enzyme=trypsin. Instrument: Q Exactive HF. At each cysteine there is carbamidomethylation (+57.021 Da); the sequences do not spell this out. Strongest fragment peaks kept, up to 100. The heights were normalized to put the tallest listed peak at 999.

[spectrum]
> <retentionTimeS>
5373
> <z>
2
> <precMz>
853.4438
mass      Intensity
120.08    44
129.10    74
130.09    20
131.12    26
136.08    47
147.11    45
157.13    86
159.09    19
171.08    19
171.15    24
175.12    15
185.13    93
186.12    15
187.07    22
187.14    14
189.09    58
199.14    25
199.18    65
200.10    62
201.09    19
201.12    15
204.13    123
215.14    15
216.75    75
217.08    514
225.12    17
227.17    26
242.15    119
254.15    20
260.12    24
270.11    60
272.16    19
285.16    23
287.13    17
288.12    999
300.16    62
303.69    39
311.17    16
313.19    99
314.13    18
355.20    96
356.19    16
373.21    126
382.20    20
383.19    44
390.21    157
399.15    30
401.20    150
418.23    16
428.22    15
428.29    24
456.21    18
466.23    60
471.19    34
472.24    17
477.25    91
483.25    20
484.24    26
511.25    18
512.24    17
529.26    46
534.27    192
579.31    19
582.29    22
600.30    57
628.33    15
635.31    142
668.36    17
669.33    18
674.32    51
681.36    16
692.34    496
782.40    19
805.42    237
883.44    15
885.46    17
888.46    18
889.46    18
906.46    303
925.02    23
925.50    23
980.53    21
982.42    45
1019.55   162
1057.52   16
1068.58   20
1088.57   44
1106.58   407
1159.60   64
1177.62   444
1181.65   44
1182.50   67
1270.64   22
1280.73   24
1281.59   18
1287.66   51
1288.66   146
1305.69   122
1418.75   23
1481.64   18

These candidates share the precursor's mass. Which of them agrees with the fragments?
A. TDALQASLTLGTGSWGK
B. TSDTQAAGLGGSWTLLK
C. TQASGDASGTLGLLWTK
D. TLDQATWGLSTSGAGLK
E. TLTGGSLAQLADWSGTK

TDALQASLTLGTGSWGK, option A. Matched b and y ions: 19 for A, 2 for B, 1 for C, 4 for D and 3 for E.

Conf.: near certain, 99%
Interpreted peaks: 129.10 -> y1-18 | 130.09 -> y1-17 | 147.11 -> y1 | 157.13 -> int(AL-28) | 159.09 -> W immonium | 185.13 -> int(AL) | 186.12 -> y2-18 | 187.07 -> int(DA) | 187.14 -> int(LT-28) | 189.09 -> a2 | 200.10 -> int(QA) | 201.12 -> int(SL) | 204.13 -> y2 | 215.14 -> int(LT) | 217.08 -> b2 | 242.15 -> int(LQ) | 254.15 -> int(ASL-18) | 260.12 -> a3 | 270.11 -> b3-18 | 272.16 -> int(ASL) | 287.13 -> int(QAS) | 288.12 -> b3 | 300.16 -> int(DAL) | 313.19 -> int(ALQ) | 373.21 -> a4 | 383.19 -> b4-18 | 390.21 -> y3 | 401.20 -> b4 | 477.25 -> y4 | 511.25 -> b5-18 | 529.26 -> b5 | 534.27 -> y5 | 582.29 -> b6-18 | 600.30 -> b6 | 635.31 -> y6 | 674.32 -> y7-18 | 692.34 -> y7 | 782.40 -> b8-18 | 805.42 -> y8 | 888.46 -> y9-18 | 889.46 -> y9-18+i | 906.46 -> y9 | 1019.55 -> y10 | 1088.57 -> y11-18 | 1106.58 -> y11 | 1159.60 -> y12-18 | 1177.62 -> y12 | 1287.66 -> y13-18 | 1288.66 -> y13-17 | 1305.69 -> y13 | 1418.75 -> y14